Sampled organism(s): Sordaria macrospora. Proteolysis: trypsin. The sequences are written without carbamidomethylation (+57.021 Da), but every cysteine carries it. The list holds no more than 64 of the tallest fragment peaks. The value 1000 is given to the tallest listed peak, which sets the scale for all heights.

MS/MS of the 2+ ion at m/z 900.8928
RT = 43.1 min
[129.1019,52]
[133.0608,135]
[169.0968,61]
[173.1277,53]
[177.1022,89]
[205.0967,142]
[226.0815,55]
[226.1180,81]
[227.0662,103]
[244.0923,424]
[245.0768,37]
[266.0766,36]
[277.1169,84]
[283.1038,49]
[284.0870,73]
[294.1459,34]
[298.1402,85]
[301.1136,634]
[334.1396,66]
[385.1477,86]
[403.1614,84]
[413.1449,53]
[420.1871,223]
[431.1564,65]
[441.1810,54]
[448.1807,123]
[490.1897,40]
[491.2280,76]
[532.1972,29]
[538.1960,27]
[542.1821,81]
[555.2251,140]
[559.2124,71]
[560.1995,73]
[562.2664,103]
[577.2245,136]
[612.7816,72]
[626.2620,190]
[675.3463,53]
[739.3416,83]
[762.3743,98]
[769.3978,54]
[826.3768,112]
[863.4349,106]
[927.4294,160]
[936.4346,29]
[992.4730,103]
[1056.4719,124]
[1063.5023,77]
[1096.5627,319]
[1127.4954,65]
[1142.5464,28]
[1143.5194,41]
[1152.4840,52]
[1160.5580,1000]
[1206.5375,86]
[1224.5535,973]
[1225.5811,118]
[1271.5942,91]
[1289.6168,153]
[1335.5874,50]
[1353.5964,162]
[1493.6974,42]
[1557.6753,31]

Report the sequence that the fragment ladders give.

The precursor m/z of 900.8928 at charge 2+ translates to a neutral mass of 1799.771 Da.

We read the y series from the C-terminus, starting from water plus a proton (19.018):
y2 294.1459: +275.1281 = a gap that could be F + Q, or K + M(+15.99)
y3 441.1810: +147.0351 = M(+15.99)
y4 555.2251: +114.0441 = N
y5 626.2620: +71.0369 = A
y6 739.3416: +113.0796 = L/I
y7 826.3768: +87.0352 = S
y8 927.4294: +101.0526 = T
y9 1056.4719: +129.0425 = E
y10 1127.4954: +71.0235 = A
y11 1224.5535: +97.0581 = P
y12 1353.5964: +129.0429 = E
y14 1557.6753: +204.0789 = a gap that could be F + G
Remaining mass between the last y ion and MH+: 243.10 = a gap that could be D + K, or D + Q, or E + N, or G + W

b ladder (N-terminus first), start = proton (1.007):
b2 244.0923: +243.0850 = a gap that could be D + Q, or E + N, or G + W
b3 301.1136: +57.0213 = G
b4 448.1807: +147.0671 = F
b5 577.2245: +129.0438 = E

Partial sequence: <gap 243.0850>GFEPAETSLANM(ox)<gap 275.1281>. L is written for L/I.

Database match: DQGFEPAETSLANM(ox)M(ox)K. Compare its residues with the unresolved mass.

Gap 243.0850 -> DQ (243.086)
Gap 275.1281 -> M(ox)K (275.130)
Total: 1799.771 Da calculated, 1799.771 Da from the precursor.

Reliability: 0.99
Peaks accounted for: y1-H2O 129.1019 | internal-PA 169.0968 | internal-GF-CO 177.1022 | internal-GF 205.0967 | b2-H2O 226.0815 | b2-NH3 227.0662 | b2 244.0923 | y2-NH3 277.1169 | b3-H2O 283.1038 | b3-NH3 284.0870 | y2 294.1459 | internal-EPA 298.1402 | b3 301.1136 | internal-GFE 334.1396 | a4 420.1871 | b4-NH3 431.1564 | y3 441.1810 | b4 448.1807 | y4-CH4SO 491.2280 | y4-NH3 538.1960 | y4 555.2251 | b5-H2O 559.2124 | b5-NH3 560.1995 | y5-CH4SO 562.2664 | b5 577.2245 | y11++ 612.7816 | y5 626.2620 | y6-CH4SO 675.3463 | y6 739.3416 | y7-CH4SO 762.3743 | y7 826.3768 | y8 927.4294 | y9-CH4SO 992.4730 | y9 1056.4719 | y10-CH4SO 1063.5023 | y10 1127.4954 | y11-CH4SO 1160.5580 | y11-H2O 1206.5375 | y11 1224.5535 | y12-H2O 1335.5874 | y12 1353.5964 | y14-CH4SO 1493.6974 | y14 1557.6753